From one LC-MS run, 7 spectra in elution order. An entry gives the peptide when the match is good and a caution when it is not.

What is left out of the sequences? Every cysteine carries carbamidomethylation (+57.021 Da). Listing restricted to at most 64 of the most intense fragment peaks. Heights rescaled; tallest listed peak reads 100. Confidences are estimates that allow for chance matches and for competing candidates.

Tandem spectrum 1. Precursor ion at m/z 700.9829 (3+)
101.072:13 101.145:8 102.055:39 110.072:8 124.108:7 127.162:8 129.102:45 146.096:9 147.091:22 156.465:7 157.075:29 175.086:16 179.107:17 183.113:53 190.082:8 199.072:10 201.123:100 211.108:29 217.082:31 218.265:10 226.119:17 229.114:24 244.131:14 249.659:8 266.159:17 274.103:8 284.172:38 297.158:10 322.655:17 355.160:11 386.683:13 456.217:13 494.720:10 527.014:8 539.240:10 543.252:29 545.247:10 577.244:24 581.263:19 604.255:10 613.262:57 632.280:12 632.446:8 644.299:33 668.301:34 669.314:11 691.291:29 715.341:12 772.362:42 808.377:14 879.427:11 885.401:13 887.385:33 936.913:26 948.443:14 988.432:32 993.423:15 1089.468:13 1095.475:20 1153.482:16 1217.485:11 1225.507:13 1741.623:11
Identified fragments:
| m/z | ion |
|---|---|
| 284.172 | y2 |
| 456.217 | y4 |
| 543.252 | y5 |
| 644.299 | y6 |
| 322.655 | y6 2+ |
| 715.341 | y7 |
| 772.362 | y8 |
| 386.683 | y8 2+ |
| 887.385 | y9 |
| 988.432 | y10 |
| 494.720 | y10 2+ |
| 936.913 | y18 2+ |
| 229.114 | b2 |
| 129.102 | y1-H2O |
| 266.159 | y2-H2O |
| 211.108 | b2-H2O |
| 808.377 | b7-H2O |
| 879.427 | b8-H2O |
| 102.055 | a1 |
| 201.123 | a2 |
| 199.072 | int. SE-H2O |
| 217.082 | int. SE |
| 226.119 | int. PQ |
| 244.131 | int. DK |
| 274.103 | int. TDG |
| 297.158 | int. PQA |
| 101.072 | immonium Q |
| 110.072 | immonium H |
Possible peptides: {"EVEDKPQASETDGATSGDHK": 0.90}
Explained intensity: 55%; Protein's organism: Physcomitrium patens; Order not shown by the fragments: E1-V2, E3-E10, G17-D18, H19-K20

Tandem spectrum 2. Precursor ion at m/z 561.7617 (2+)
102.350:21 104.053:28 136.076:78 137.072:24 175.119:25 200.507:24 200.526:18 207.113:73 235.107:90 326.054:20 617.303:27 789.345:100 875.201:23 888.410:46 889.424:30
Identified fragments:
| m/z | ion |
|---|---|
| 175.119 | y1 |
| 617.303 | y6 |
| 789.345 | y8 |
| 888.410 | y9 |
| 235.107 | b2 |
| 207.113 | a2 |
| 136.076 | immonium Y |
Possible peptides: {"YAVGDGAENAR": 0.90}
Explained intensity: 70%; Protein's organism: Physcomitrium patens; Order not shown by the fragments: Y1-A2, G4-D5, G6-A10

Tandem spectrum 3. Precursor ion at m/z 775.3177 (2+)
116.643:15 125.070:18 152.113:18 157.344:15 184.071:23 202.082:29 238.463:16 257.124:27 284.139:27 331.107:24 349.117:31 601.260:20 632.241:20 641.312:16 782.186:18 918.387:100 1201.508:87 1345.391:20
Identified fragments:
| m/z | ion |
|---|---|
| 918.387 | y8 |
| 1201.508 | y10 |
| 601.260 | y10 2+ |
| 202.082 | b3 |
| 349.117 | b4 |
| 632.241 | b6 |
| 184.071 | b3-H2O |
| 331.107 | b4-H2O |
| 284.139 | int. PW |
Possible peptides: {"GSGM(ox)PWPGDESEER": 0.60, "something unlisted": 0.40}

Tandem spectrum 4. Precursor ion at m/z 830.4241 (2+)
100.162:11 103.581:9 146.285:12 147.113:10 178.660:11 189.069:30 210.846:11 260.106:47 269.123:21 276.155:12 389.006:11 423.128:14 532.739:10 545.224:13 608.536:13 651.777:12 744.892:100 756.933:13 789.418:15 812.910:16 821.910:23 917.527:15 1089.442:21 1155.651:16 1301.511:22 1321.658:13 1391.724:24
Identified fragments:
| m/z | ion |
|---|---|
| 147.113 | y1 |
| 276.155 | y2 |
| 789.418 | y7 |
| 1391.724 | y12 |
| 744.892 | y13 2+ |
| 269.123 | b3 |
| 821.910 | precursor-NH3 2+ |
Possible peptides: {"NGPPTFEKPAMTIEK": 0.90}
Explained intensity: 39%; Protein's organism: Physcomitrium patens; Order not shown by the fragments: N1-G2, P4-K8, P9-I13

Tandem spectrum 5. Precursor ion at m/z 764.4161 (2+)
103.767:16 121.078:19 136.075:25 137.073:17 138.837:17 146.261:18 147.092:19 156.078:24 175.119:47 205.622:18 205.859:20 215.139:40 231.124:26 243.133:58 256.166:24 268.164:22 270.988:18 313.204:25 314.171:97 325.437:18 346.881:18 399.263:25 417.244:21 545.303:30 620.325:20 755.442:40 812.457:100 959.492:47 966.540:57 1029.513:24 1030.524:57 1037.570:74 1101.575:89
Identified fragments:
| m/z | ion |
|---|---|
| 175.119 | y1 |
| 417.244 | y3 |
| 545.303 | y4 |
| 755.442 | y6 |
| 812.457 | y7 |
| 959.492 | y8 |
| 1030.524 | y9 |
| 1101.575 | y10 |
| 243.133 | b2 |
| 314.171 | b3 |
| 966.540 | y9-CH4SO |
| 1037.570 | y10-CH4SO |
| 215.139 | a2 |
| 256.166 | int. AIA |
| 268.164 | int. GPI |
Possible peptides: {"ELAIAAM(ox)GPIQELR": 0.99}
Explained intensity: 69%; Protein's organism: Physcomitrium patens; Order not shown by the fragments: E1-L2, P9-I10, E12-L13

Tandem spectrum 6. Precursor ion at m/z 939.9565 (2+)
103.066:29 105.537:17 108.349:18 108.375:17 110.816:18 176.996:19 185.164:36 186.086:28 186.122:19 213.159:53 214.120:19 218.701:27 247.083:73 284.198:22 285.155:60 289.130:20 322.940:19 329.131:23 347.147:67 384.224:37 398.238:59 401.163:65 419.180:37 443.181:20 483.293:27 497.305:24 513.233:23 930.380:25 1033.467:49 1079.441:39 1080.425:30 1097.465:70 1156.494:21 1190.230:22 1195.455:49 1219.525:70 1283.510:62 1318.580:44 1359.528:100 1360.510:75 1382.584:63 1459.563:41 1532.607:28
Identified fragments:
| m/z | ion |
|---|---|
| 1097.465 | y8 |
| 1382.584 | y11 |
| 213.159 | b2 |
| 284.198 | b3 |
| 398.238 | b4 |
| 497.305 | b5 |
| 1033.467 | y8-CH4SO |
| 1219.525 | y10-CH4SO |
| 185.164 | a2 |
| 285.155 | int. VAN |
| 384.224 | int. VANV |
Possible peptides: {"IVANVVGEPTM(ox)FDEWR": 0.90}
Explained intensity: 33%; Order not shown by the fragments: I1-V2, V6-E8, P9-R16

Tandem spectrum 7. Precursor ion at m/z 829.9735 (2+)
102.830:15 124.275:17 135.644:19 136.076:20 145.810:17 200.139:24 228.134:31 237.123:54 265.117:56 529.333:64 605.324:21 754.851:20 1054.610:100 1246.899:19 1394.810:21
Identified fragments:
| m/z | ion |
|---|---|
| 529.333 | y5 |
| 1054.610 | y10 |
| 1394.810 | y13 |
| 265.117 | b2 |
| 605.324 | b5 |
| 237.123 | a2 |
| 200.139 | int. LN-CO |
| 228.134 | int. LN |
| 136.076 | immonium Y |
Possible peptides: {"TYLNLPSEIVPATLK": 0.60, "something unlisted": 0.40}

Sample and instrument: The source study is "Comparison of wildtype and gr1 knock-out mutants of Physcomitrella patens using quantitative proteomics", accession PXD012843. The origin of the sample is Physcomitrium patens. Sample details: material: protonema; treatment: low light; mixed genotypes: wild type background (plastid roGFP2 sensor line) and gr1 knockout. Protease used: trypsin. Precursors were fragmented using HCD; instrument: Q Exactive.